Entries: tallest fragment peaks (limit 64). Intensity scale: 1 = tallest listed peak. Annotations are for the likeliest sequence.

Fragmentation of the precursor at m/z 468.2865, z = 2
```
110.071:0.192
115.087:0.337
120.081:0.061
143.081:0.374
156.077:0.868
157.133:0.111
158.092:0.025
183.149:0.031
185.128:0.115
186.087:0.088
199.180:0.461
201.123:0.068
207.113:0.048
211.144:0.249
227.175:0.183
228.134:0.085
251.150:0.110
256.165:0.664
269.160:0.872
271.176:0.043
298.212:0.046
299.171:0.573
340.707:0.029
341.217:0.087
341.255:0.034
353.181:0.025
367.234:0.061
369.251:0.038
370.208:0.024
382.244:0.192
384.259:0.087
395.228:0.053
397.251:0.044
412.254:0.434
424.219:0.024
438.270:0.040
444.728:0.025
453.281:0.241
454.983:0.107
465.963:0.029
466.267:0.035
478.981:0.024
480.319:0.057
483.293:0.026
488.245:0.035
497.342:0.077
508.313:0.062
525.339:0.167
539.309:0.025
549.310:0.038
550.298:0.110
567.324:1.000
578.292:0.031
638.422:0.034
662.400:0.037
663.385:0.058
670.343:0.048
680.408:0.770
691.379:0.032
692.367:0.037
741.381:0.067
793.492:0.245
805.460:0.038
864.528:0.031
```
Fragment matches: 156.077 is y1, 269.160 is y2, 382.244 is y3, 453.281 is y4, 567.324 is y5, 680.408 is y6, 340.707 is y6^2, 793.492 is y7, 397.251 is y7^2, 864.528 is y8, 143.081 is b2, 256.165 is b3, 369.251 is b4, 483.293 is b5, 251.150 is y2-H2O, 550.298 is y5-NH3, 663.385 is y6-NH3, 466.267 is b5-NH3, 115.087 is a2, 341.255 is a4, 157.133 is int AL-CO, 158.092 is int NA-CO, 185.128 is int AL, 186.087 is int NA, 199.180 is int LL-CO, 227.175 is int LL, 228.134 is int LN, 298.212 is int ALL, 299.171 is int LNA, 341.217 is int LLN, 412.254 is int ALLN, 110.071 is immonium H
Proposed sequence: AALLNAILH 99%
Mods: none | Elemental formula: C43H74N12O11 | Bonds covered: 8 of 8 | Species: Homo sapiens | Residues the ladder does not order: none

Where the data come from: Sample origin: Homo sapiens. Fragmentation was done with HCD.